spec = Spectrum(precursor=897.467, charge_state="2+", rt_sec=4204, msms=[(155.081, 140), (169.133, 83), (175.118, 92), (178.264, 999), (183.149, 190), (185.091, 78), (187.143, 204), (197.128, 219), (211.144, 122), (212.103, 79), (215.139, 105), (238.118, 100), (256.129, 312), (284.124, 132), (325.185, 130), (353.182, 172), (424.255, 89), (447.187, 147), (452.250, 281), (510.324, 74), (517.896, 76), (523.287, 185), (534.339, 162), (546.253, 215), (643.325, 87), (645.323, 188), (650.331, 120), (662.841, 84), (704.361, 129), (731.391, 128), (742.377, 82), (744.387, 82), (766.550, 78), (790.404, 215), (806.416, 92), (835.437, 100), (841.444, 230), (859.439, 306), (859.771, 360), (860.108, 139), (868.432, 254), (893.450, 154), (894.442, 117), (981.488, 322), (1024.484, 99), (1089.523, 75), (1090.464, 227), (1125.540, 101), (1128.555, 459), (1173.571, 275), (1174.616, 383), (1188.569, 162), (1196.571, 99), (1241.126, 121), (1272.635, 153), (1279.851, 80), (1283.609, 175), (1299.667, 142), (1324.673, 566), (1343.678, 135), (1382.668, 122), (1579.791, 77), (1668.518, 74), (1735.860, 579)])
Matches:
- TLPGTPVFSYGDEIGLK | 90%
Theoretical neutral mass: 1792.9247 Da | Cleavages seen: 6 of 16 | Source protein: Amino acid transporter heavy chain SLC3A2 (SLC3A2, A0A2I3N0V4) | Measured neutral mass: 1792.919 Da | Cleavage: one end was not made by the enzyme
Assignments: 731.39 is y7, 894.44 is y8, 981.49 is y9, 1128.56 is y10, 1324.67 is y12, 662.84 is y12(2+), 1579.79 is y15, 790.40 is y15(2+), 215.14 is b2, 704.36 is y13-H2O(2+), 197.13 is b2-H2O, 452.25 is b5-H2O, 187.14 is a2, 238.12 is PGT-H2O internal, 256.13 is PGT internal, 353.18 is PGTP internal

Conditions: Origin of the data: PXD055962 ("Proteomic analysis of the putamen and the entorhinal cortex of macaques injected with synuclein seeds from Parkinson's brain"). Baboons were injected in the striatum with small or large alpha-synuclein proteopathic seeds purified from Parkinson's disease brains to study prion-like spreading in primates. Proteomics of the putamen (local) and entorhinal cortex (distant) was performed to assess temporal and spatial responses to seed injection. Sample conditions: organism: Papio (baboon). Cleaved with trypsin. Setup: Orbitrap Fusion Lumos, HCD.